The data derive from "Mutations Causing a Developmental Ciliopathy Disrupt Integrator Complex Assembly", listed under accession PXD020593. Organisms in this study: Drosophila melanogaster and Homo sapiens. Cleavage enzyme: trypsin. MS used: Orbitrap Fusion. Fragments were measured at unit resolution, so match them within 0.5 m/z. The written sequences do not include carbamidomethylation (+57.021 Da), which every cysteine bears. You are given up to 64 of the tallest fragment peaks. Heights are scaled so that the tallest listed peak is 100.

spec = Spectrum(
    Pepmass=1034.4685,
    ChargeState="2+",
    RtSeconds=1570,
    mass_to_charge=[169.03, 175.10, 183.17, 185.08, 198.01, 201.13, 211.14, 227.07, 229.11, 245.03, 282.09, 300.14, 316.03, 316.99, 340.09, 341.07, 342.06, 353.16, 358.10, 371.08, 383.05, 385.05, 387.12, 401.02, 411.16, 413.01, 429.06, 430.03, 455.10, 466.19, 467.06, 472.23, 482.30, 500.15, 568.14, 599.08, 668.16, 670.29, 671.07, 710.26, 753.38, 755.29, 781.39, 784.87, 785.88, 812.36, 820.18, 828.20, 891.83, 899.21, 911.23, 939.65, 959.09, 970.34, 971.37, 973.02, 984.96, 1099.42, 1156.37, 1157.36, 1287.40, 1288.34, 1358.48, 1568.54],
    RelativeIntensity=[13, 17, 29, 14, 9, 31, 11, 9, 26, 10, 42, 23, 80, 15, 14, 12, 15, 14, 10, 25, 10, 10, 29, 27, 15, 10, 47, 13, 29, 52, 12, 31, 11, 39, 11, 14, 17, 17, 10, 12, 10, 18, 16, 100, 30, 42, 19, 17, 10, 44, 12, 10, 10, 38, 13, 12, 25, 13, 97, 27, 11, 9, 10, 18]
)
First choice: AEDLAPLAMGEASGSSDFGSR, very high
PTMs: none
Elemental formula: C85H134N24O34S
Calculated mass: 2066.9215 Da
Precursor mass error: +0.5 ppm
Matched intensity: 59%
Bonds covered: 15 of 20
Order not fixed by the main ion series: A1-E2, P6-L7, S16-D17, F18-S20
Fragment assignments:
y1 175.10
y4 466.19
y6 668.16
y7 755.29
y8 812.36
y9 899.21
y10 970.34
y11 1099.42
y12 1156.37
y13 1287.40
y14 1358.48
y16 1568.54
y16++ 784.87
b2 201.13
b3 316.03
b4 429.06
b5 500.15
b7 710.26
b8 781.39
y2-NH3 245.03
b4-H2O 411.16
b5-H2O 482.30
a5 472.23
a8 753.38
b4 isotope 430.03
y4 isotope 467.06
y10 isotope 971.37
y12 isotope 1157.36
y13 isotope 1288.34